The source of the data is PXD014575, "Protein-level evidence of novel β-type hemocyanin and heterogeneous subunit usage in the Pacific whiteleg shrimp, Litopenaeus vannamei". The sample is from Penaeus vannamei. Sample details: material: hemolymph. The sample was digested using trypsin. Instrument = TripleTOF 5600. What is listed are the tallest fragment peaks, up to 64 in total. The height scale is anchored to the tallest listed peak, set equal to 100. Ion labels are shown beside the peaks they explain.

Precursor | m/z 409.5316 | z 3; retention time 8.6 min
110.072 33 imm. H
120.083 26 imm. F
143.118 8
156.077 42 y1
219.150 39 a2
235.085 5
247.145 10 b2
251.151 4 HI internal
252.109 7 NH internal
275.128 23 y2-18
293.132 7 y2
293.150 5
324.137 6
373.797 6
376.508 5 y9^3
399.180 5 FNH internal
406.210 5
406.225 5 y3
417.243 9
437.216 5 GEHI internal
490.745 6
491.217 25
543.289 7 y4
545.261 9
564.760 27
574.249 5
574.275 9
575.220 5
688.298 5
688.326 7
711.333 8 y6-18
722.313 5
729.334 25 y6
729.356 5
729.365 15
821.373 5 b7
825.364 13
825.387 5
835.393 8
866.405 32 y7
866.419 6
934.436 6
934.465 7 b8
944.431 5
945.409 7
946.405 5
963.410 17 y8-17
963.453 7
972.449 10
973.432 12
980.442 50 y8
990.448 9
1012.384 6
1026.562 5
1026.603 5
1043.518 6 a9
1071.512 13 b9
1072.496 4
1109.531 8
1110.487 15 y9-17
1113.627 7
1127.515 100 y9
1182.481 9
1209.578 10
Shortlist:
#1 VFNHGEHIHH | very strong
Mods: none
Monoisotopic mass: 1225.5741 Da
Error: -0.9 ppm
Intensity explained: 61%
Backbone bonds with an ion: 8 of 9
Order not fixed by the main ion series: G5-E6